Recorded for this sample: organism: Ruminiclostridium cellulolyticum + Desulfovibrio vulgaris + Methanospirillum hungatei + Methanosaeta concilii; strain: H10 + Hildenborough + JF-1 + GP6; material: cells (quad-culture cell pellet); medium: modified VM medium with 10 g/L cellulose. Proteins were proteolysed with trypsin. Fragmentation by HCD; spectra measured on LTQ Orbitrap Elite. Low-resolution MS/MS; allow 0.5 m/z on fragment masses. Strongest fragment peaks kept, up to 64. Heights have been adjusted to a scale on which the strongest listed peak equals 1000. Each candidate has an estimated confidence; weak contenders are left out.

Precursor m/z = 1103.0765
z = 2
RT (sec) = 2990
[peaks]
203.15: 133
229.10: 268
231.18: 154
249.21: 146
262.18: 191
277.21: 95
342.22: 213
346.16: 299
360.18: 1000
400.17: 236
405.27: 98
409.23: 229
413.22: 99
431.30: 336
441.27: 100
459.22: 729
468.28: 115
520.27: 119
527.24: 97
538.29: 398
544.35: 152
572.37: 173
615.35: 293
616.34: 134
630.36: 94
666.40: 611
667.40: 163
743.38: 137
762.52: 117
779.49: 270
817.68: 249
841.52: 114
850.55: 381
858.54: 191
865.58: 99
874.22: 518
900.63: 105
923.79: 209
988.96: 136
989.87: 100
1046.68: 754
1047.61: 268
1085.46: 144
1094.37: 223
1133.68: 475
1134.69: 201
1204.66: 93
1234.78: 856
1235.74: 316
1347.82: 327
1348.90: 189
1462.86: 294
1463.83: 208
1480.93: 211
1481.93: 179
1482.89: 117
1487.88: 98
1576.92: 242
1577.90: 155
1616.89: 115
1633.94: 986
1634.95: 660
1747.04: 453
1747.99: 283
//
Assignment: LDMVLGNDITSPVAIKEFDK
Posterior probability: 0.99
Modifications: none | Molecular formula: C98H161N23O32S | Precursor error: -0.6 ppm | Bond coverage: 16 of 19 | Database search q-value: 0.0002
Peak assignments: b2 (229.10), y2 (262.18), b3-H2O (342.22), b3 (360.18), y3 (409.23), a4 (431.30), b4-H2O (441.27), b4 (459.22), y4-H2O (520.27), y4 (538.29), a5 (544.35), b5 (572.37), y5 (666.40), y5 iso1 (667.40), b7 (743.38), y6-NH3 (762.52), y6 (779.49), y15(2+) (817.68), b8-NH3 (841.52), y7 (850.55), b8 (858.54), y16(2+) (874.22), y17(2+) (923.79), y9 (1046.68), y9 iso1 (1047.61), prec-H2O(2+) (1094.37), y10 (1133.68), y10 iso1 (1134.69), y11 (1234.78), y11 iso1 (1235.74), y12 (1347.82), y12 iso1 (1348.90), y13 (1462.86), y13 iso1 (1463.83), y14 (1576.92), y14 iso1 (1577.90), y15-NH3 (1616.89), y15 (1633.94), y15 iso1 (1634.95), y16 (1747.04), y16 iso1 (1747.99)